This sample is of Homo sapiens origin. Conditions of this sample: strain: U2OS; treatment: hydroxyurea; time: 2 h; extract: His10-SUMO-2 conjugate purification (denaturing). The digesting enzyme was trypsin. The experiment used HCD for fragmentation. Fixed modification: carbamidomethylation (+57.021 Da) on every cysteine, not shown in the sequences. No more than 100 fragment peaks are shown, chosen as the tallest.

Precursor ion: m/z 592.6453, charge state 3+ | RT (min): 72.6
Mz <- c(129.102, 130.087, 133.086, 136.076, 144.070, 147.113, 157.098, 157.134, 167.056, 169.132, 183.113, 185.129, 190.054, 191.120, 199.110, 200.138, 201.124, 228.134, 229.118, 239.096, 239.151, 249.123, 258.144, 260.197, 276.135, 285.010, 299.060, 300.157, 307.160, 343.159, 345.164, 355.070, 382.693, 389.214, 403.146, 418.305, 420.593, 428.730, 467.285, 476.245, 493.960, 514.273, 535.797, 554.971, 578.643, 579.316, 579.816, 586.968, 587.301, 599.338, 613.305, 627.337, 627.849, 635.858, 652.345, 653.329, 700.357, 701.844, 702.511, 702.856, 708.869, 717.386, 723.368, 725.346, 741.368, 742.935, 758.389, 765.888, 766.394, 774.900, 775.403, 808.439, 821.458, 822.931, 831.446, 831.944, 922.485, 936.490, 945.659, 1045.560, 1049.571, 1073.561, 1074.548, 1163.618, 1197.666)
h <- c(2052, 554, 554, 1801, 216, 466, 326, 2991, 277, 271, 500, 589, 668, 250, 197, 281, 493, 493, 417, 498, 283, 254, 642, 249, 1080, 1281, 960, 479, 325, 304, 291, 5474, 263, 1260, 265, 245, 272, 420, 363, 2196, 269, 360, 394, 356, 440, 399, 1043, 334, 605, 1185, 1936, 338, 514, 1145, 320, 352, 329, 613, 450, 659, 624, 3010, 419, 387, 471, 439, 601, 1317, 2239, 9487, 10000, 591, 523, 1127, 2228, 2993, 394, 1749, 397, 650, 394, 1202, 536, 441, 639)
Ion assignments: y1 at 147.11; y3 at 389.21; y4 at 476.25; y5 at 613.31; y5²⁺ at 307.16; y6 at 741.37; y9²⁺ at 579.32; y10²⁺ at 635.86; y11²⁺ at 717.39; y12²⁺ at 774.90; y13²⁺ at 831.45; b2 at 228.13; b3 at 343.16; b6 at 775.40; b7 at 922.49; b9 at 1163.62; y1-H2O at 129.10; y1-NH3 at 130.09; y2-NH3 at 258.14; y10-NH3²⁺ at 627.34; y11-NH3²⁺ at 708.87; y12-H2O²⁺ at 765.89; y12-NH3²⁺ at 766.39; y13-NH3²⁺ at 822.93; b6-NH3 at 758.39; a2 at 200.14; prec-NH3³⁺ at 586.97; internal-ID-CO at 201.12; internal-ID at 229.12; immonium Y at 136.08; prec-NH3³⁺ M+1 at 587.30; y13²⁺ M+1 at 831.94
Peptide: (+43.01)-AIDYIRFLQHSNQK
Probability: 99%
Modified residues: carbamylation on the N-terminus
Formula: C79H122N24O23
Calculated mass: 1774.9115 Da
Error: +1.5 ppm
Matched intensity: 59%
Protein match: Sterol regulatory element-binding protein 1 (SREBF1, P36956)
Observed mass: 1774.914 Da
Residues whose order the peaks leave open: N12-Q13